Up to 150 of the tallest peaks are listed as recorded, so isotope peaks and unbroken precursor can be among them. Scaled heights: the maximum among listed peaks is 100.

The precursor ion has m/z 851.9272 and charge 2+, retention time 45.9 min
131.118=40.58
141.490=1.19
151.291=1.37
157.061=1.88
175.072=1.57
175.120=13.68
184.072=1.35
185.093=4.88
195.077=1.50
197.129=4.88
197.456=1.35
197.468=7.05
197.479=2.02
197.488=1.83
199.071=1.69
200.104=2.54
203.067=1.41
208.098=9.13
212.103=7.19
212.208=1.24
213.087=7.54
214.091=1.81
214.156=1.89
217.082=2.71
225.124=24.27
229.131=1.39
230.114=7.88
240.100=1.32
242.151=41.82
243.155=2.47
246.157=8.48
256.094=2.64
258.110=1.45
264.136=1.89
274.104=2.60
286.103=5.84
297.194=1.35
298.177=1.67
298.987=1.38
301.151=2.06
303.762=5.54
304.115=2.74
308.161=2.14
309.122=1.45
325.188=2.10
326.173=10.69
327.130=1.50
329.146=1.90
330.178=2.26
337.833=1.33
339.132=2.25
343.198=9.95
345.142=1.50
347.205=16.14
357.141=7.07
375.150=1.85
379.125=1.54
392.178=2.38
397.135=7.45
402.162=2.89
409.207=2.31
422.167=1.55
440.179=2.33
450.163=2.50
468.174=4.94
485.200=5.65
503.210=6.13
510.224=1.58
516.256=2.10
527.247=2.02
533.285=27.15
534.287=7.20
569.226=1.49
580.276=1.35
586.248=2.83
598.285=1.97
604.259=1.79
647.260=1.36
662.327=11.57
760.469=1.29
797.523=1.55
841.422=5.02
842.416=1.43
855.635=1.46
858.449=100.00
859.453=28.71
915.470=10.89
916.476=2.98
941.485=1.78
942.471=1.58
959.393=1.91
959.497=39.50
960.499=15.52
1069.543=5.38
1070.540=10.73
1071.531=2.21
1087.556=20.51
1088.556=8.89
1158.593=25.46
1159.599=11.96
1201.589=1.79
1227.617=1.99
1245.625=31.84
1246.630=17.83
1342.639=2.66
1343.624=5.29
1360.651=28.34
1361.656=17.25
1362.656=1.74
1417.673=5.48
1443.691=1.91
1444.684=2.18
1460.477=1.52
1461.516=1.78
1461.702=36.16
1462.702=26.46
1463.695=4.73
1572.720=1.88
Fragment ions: y1 = 175.120, y2 = 246.157, y3 = 347.205, y4 = 533.285, y5 = 662.327, y7 = 858.449, y8 = 959.497, y9 = 1087.556, y10 = 1158.593, y11 = 1245.625, y12 = 1360.651, y13 = 1461.702, b2 = 242.151, b3 = 343.198, y2-NH3 = 229.131, y3-NH3 = 330.178, y4-NH3 = 516.256, y7-NH3 = 841.422, y8-H2O = 941.485, y9-H2O = 1069.543, y11-H2O = 1227.617, y12-H2O = 1342.639, y12-NH3 = 1343.624, y13-H2O = 1443.691, y13-NH3 = 1444.684, y14-NH3 = 1572.720, b2-NH3 = 225.124, b3-H2O = 325.188, b3-NH3 = 326.173, b5-H2O = 527.247, b6-H2O = 598.285, a2 = 214.156, N[Deamidated]S-CO internal = 175.072, PV internal = 197.129, TN[Deamidated]-H2O internal = 199.071, AQ internal = 200.104, N[Deamidated]S internal = 203.067, QT-H2O internal = 212.103, TN[Deamidated] internal = 217.082, QT internal = 230.114, N[Deamidated]SA-H2O internal = 256.094, N[Deamidated]SA internal = 274.104, TN[Deamidated]S-H2O internal = 286.103, TPV internal = 298.177, AQT internal = 301.151, TN[Deamidated]S internal = 304.115, QTN[Deamidated]-H2O internal = 327.130, QTN[Deamidated] internal = 345.142, TN[Deamidated]SA internal = 375.150, N[Deamidated]SAQ internal = 402.162, b2 M+1 = 243.155, y4 M+1 = 534.287, y7 M+1 = 859.453, y8 M+1 = 960.499, y9 M+1 = 1088.556, y10 M+1 = 1159.599, y11 M+1 = 1246.630, y12 M+1 = 1361.656, y12 M+2 = 1362.656, y13 M+1 = 1462.702, y13 M+2 = 1463.695
Suggested sequence: LQTN[Deamidated]SAQTPVEWTAR (prob. 99%)
Calculated monoisotopic mass: 1701.8322 Da
Error: +4.5 ppm
Backbone bonds with an ion: 12 of 14
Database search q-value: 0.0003
Species: Equus caballus
Order taken from the database: L1-Q2, P9-V10

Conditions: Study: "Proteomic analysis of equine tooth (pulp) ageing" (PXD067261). This one is from Equus caballus. Experimental condition: material: dental pulp of cheek tooth; extract: guanidine hydrochloride extract. Protease for the digest: trypsin. The measurements were made on Q Exactive HF.